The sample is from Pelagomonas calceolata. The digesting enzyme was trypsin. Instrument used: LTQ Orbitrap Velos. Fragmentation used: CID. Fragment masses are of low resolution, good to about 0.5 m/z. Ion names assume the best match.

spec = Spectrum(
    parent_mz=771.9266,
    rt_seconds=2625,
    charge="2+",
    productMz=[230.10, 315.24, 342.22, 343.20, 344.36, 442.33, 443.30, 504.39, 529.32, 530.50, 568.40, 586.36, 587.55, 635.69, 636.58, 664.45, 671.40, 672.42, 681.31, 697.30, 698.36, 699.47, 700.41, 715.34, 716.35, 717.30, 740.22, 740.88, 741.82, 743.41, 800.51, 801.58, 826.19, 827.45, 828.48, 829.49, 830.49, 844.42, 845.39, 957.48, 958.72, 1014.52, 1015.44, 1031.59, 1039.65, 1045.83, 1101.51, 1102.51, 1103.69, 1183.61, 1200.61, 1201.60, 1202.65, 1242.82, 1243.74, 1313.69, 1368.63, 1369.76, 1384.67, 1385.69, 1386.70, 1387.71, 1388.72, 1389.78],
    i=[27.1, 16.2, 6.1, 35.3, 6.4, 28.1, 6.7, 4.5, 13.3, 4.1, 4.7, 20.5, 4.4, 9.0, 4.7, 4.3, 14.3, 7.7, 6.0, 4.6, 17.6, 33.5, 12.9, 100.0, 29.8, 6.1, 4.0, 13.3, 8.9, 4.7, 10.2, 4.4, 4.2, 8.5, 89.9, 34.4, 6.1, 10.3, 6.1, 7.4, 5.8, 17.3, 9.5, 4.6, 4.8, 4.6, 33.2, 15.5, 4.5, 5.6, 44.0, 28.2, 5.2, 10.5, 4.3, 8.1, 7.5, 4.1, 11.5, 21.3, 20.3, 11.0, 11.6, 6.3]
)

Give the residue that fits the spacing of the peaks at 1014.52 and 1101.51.
They sit 86.99 apart, and that matches serine (S) (residue mass 87.03).

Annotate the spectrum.
y4+ = 504.39, y6+ +PN = 715.34, y7+ +E = 844.42, y8+ +L = 957.48, y9+ +G = 1014.52, y10+ +S = 1101.51, y11+ +V = 1200.61, b1+ +[+229.1629]-I = 343.20, b2+ +V = 442.33, b3+ +S = 529.32, b4+ +G = 586.36, b5+ +L = 699.47, b6+ +E = 828.48, b8+ +PN = 1039.65, b11+ +NTN = 1368.63, y6-H2O+ = 697.30, y6-NH3+ = 698.36, y7-NH3+ = 827.45, y11-NH3+ = 1183.61, b4-H2O+ = 568.40, b5-H2O+ = 681.31, a1+ = 315.24, a5+ = 671.40, a6+ = 800.51, b2+ iso1 = 443.30, b3+ iso1 = 530.50, b4+ iso1 = 587.55, b5+ iso1 = 700.41, y6+ iso1 = 716.35, b6+ iso1 = 829.49, y7+ iso1 = 845.39, y9+ iso1 = 1015.44, y10+ iso1 = 1102.51, y11+ iso1 = 1201.60, b11+ iso1 = 1369.76

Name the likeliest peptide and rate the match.
[+229.1629]-IVSGLEPNNTNR, probability 99%